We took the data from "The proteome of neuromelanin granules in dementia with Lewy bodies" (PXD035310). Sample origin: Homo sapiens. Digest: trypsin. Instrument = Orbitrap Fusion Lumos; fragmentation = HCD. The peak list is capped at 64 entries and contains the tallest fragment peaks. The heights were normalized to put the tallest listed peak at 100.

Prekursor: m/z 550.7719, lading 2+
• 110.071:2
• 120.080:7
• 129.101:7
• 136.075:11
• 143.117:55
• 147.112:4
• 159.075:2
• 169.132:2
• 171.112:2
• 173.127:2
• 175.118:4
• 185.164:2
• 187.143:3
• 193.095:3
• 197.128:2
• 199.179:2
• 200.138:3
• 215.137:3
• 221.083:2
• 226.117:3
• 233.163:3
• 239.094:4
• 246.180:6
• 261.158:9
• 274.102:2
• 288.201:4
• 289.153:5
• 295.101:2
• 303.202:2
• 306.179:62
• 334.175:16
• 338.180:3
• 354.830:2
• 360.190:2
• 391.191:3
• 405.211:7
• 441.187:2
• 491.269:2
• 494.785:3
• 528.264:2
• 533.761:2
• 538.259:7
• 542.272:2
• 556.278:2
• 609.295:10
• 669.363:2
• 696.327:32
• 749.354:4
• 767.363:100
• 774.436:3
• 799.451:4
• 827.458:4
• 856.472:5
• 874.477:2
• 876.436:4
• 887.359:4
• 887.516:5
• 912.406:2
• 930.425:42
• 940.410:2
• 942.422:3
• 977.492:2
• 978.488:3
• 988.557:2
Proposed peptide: [+57.0215]-LYASAFSER, 0.80
Neutral mass: 1099.529 Da
Marked peaks:
y1	175.12
y3	391.19
y4	538.26
y5	609.30
y6	696.33
y7	767.36
y8	930.43
b1	171.11
b2	334.18
b3	405.21
y7-H2O	749.35
a1	143.12
a2	306.18
int. AS	159.08
imm(F)	120.08
imm(Y)	136.08